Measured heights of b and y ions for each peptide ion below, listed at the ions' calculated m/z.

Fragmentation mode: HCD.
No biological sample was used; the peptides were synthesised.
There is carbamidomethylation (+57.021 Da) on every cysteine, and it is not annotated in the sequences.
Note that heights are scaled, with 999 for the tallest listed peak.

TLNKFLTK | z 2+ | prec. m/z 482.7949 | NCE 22
147.113 (170) [y1] 215.139 (410) [b2] 248.160 (130) [y2] 329.182 (40) [b3] 361.245 (20) [y3] 375.729 (290) [y6 2+] 432.271 (190) [y7 2+] 457.277 (40) [b4]
508.313 (140) [y4] 604.345 (60) [b5] 636.408 (110) [y5] 717.429 (130) [b6] 750.451 (999) [y6] 818.477 (120) [b7] 863.535 (20) [y7]

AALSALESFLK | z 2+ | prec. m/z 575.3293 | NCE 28
143.081 (230) [b2] 147.113 (80) [y1] 256.166 (230) [b3] 260.197 (80) [y2] 343.198 (130) [b4] 404.234 (10) [y7 2+] 407.265 (60) [y3] 414.235 (80) [b5]
447.750 (10) [y8 2+] 494.297 (150) [y4] 504.292 (190) [y9 2+] 527.319 (30) [b6] 623.340 (270) [y5] 656.361 (20) [b7] 736.424 (440) [y6] 743.393 (10) [b8]
807.461 (500) [y7] 890.462 (10) [b9] 894.493 (999) [y8] 1007.577 (260) [y9] 1078.614 (30) [y10]

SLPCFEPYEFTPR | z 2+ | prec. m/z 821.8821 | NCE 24
201.123 (10) [b2] 272.172 (10) [y2] 673.298 (10) [y10 2+] 721.824 (999) [y11 2+] 909.446 (110) [y7] 1038.489 (40) [y8] 1185.557 (50) [y9] 1345.588 (10) [y10]
1442.641 (30) [y11]

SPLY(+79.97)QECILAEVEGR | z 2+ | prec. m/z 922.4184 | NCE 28
185.092 (549) [b2] 232.140 (180) [y2] 298.176 (410) [b3] 361.183 (539) [y3] 460.251 (729) [y4] 541.206 (939) [b4] 589.294 (579) [y5] 660.331 (999) [y6]
669.264 (180) [b5] 773.415 (999) [y7] 798.307 (190) [b6] 878.902 (519) [y14 2+] 886.499 (470) [y8] 958.338 (160) [b7] 1046.530 (909) [y9] 1071.422 (170) [b8]
1175.573 (629) [y10] 1303.631 (789) [y11] 1546.661 (599) [y12]

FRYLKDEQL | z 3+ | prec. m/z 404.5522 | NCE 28
132.102 (480) [y1] 152.592 (10) [b2 2+] 234.124 (40) [b3 2+] 304.177 (420) [b2] 354.713 (30) [b5 2+] 412.227 (639) [b6 2+] 454.740 (10) [y7 2+] 467.240 (619) [b3]
476.748 (589) [b7 2+] 540.777 (270) [b8 2+] 580.324 (999) [b4] 632.325 (40) [y5] 708.419 (270) [b5] 823.446 (110) [b6] 952.489 (20) [b7]

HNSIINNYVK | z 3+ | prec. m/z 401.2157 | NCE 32
147.113 (480) [y1] 246.181 (310) [y2] 252.109 (989) [b2] 339.141 (999) [b3] 409.245 (170) [y3] 452.225 (859) [b4] 523.287 (190) [y4] 565.309 (130) [b5]
637.330 (619) [y5] 750.414 (110) [y6] 793.395 (40) [b7]

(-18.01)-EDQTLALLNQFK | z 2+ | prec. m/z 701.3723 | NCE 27
147.113 (60) [y1] 227.066 (20) [b2] 294.181 (100) [y2] 355.125 (180) [b3] 422.240 (60) [y3] 456.173 (559) [b4] 536.283 (360) [y4] 569.257 (340) [b5]
640.294 (450) [b6] 649.367 (490) [y5] 753.378 (110) [b7] 762.451 (569) [y6] 833.488 (999) [y7] 866.462 (20) [b8] 946.572 (180) [y8] 1047.620 (70) [y9]
1108.563 (20) [b10] 1255.632 (10) [b11]

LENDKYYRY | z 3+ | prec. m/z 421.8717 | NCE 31
182.081 (40) [y1] 243.134 (120) [b2] 338.182 (230) [y2] 396.706 (190) [y5 2+] 454.219 (160) [y6 2+] 472.204 (20) [b4] 501.246 (809) [y3] 511.241 (440) [y7 2+]
575.762 (559) [y8 2+] 664.309 (999) [y4] 792.404 (200) [y5] 907.431 (140) [y6]

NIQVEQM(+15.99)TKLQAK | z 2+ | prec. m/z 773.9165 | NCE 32
147.113 (244) [y1] 218.150 (439) [y2] 228.134 (731) [b2] 346.208 (195) [y3] 356.193 (999) [b3] 455.261 (280) [b4] 459.293 (280) [y4] 482.268 (12) [y8 2+]
546.790 (61) [y9 2+] 584.304 (85) [b5] 587.388 (122) [y5] 596.324 (73) [y10 2+] 601.316 (24) [b10 2+] 660.353 (402) [y11 2+] 665.345 (61) [b11 2+] 688.435 (195) [y6]
712.362 (24) [b6] 716.895 (110) [y12 2+] 835.471 (183) [y7] 859.398 (24) [b7] 960.445 (24) [b8] 963.529 (244) [y8] 1088.541 (24) [b9] 1092.572 (719) [y9]
1191.640 (512) [y10] 1201.625 (134) [b10] 1319.699 (292) [y11] 1329.683 (61) [b11] 1400.720 (24) [b12]

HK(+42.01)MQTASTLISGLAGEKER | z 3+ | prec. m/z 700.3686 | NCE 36
175.119 (200) [y1] 304.162 (30) [y2] 308.172 (270) [b2] 309.664 (20) [y5 2+] 334.663 (90) [b5 2+] 345.182 (80) [y6 2+] 370.181 (90) [b6 2+] 401.725 (20) [y7 2+]
413.697 (10) [b7 2+] 432.257 (130) [y3] 439.212 (30) [b3] 473.751 (110) [y9 2+] 530.293 (20) [y10 2+] 561.299 (20) [y4] 567.271 (140) [b4] 618.321 (280) [y5]
668.318 (130) [b5] 689.358 (400) [y6] 739.356 (230) [b6] 802.442 (120) [y7] 826.388 (70) [b7] 859.463 (430) [y8] 927.435 (200) [b8] 946.495 (999) [y9]
1040.519 (150) [b9] 1059.579 (330) [y10] 1153.603 (20) [b10] 1172.663 (80) [y11] 1297.657 (20) [b12] 1360.743 (30) [y13]